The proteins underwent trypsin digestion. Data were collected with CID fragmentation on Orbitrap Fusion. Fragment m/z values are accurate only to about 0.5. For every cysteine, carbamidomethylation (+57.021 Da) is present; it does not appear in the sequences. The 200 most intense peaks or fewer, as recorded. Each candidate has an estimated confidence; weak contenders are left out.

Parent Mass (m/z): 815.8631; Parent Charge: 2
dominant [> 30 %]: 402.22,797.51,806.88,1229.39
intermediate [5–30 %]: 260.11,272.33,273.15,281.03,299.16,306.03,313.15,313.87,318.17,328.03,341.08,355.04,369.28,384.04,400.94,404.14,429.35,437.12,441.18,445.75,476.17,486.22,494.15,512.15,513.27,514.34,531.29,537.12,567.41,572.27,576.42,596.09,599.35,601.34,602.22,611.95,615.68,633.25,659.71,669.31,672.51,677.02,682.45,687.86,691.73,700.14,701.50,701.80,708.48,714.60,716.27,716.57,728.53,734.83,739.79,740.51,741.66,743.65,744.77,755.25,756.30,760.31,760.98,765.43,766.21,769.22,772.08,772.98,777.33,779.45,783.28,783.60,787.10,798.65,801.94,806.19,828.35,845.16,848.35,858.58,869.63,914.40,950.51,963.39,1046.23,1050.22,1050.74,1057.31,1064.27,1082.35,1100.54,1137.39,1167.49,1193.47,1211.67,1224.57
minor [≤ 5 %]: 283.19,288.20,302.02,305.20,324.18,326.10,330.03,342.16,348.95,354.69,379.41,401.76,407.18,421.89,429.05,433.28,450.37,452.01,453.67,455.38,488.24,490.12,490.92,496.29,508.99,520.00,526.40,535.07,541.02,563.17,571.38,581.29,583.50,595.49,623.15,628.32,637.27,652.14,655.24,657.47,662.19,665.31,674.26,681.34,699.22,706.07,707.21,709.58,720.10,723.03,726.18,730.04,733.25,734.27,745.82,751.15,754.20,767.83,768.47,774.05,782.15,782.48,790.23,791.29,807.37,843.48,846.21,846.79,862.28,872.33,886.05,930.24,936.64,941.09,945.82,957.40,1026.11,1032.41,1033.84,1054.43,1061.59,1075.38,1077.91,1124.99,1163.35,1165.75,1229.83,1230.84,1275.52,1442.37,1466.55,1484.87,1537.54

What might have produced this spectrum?
FTGTSSSDM[Oxidation]GIEPSAK 0.99

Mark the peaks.
305.20 is y3, 306.03 is b3, 402.22 is y4, 407.18 is b4, 476.17 is b5-H2O, 494.15 is b5, 531.29 is y5, 563.17 is b6-H2O, 581.29 is b6, 691.73 is y14^2, 701.50 is y7, 783.28 is b8, 806.88 is parent-H2O^2, 848.35 is y8, 930.24 is b9, 963.39 is y9, 1032.41 is y10-H2O, 1050.22 is y10, 1082.35 is b11-H2O, 1100.54 is b11, 1137.39 is y11, 1224.57 is y12, 1229.39 is b12

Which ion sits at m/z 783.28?
m/z 783.28, ion b8, the first 8 residues (FTGTSSSD), charge 1+.

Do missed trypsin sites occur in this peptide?
Count: 0.

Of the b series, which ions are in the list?
b3, b4, b5, b6, b8, b9, b11 and b12.

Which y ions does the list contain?
y3, y4, y5, y7, y8, y9, y10, y11, y12 and y14.